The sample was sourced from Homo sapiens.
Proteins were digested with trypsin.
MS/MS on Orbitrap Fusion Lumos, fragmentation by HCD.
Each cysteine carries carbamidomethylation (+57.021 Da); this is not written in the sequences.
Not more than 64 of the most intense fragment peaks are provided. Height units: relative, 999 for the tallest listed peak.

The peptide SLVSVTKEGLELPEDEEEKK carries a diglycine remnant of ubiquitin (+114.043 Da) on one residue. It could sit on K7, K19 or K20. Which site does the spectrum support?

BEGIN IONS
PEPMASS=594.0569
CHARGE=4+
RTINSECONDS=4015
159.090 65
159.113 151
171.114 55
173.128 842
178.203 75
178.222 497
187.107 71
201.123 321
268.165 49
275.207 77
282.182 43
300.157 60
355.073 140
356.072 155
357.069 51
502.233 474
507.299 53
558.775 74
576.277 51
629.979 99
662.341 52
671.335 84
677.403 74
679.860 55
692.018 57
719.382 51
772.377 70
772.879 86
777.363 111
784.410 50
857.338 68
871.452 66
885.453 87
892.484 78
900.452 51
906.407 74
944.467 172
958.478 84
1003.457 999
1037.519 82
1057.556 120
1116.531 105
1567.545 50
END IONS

The answer is K7, corresponding to SLVSVTK(gg)EGLELPEDEEEKK. Putting the modification on K7 matches y8(2+) at 502.233, y6 at 777.363 and y8 at 1003.457; putting it on K19 does not. The ions y8(2+) at 502.233, y6 at 777.363 and y8 at 1003.457 fit K7 and not K20.

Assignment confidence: firm
Annotated peaks: 159.11 (VS-CO internal); 171.11 (GL internal); 173.13 (a2); 187.11 (VS internal); 201.12 (b2); 275.21 (y2); 282.18 (b3-H2O); 300.16 (EGL internal); 502.23 (y8(2+)); 558.78 (y9(2+)); 629.98 (y15(3+)); 662.34 (y5); 671.34 (y11-NH3(2+)); 692.02 (y17(3+)); 772.88 (y13(2+)); 777.36 (y6); 906.41 (y7); 944.47 (y15(2+)); 1003.46 (y8); 1037.52 (y17(2+)); 1116.53 (y9)